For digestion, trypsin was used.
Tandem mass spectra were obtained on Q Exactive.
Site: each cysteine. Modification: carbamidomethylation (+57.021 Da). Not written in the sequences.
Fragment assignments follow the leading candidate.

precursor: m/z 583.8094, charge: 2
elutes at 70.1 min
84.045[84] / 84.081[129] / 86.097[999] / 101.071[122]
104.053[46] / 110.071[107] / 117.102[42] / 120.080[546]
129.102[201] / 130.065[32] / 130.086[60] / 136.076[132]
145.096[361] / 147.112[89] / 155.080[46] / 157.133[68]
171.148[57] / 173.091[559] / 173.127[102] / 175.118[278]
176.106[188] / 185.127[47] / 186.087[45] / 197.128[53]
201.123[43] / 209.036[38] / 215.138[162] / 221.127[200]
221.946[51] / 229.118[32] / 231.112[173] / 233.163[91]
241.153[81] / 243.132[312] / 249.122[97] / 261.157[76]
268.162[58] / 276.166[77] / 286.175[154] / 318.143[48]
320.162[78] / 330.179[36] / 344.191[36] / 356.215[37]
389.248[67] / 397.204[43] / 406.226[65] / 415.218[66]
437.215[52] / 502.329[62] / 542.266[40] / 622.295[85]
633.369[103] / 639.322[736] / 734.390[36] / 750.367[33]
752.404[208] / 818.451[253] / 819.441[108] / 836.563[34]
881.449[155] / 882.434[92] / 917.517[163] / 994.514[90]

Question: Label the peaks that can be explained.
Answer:
y1 +R 175.118
y4 +GYF 542.266
y5 +P 639.322
y5^2 320.162
y6 +L 752.404
y7 +E 881.449
b2 +TA 173.091
b3 +L 286.175
b4 +E 415.218
y5-NH3 622.295
b2-H2O 155.080
b3-H2O 268.162
b4-H2O 397.204
a2 145.096
int AL-CO 157.133
int AL 185.127
int LE-CO 215.138
int LE 243.132
int PGY 318.143
int LEL 356.215
immonium E-H2O 84.045
immonium L/I 86.097
immonium F 120.080
immonium Y 136.076

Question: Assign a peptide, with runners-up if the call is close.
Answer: TALELPGYFR
Conf.: 0.99
Apparently also in the isolation window: FTVGQMLLTR (2+), giving b2 249.122, y2 276.166, y3 389.248, y4 502.329, y5 633.369, y7 818.451, y8 917.517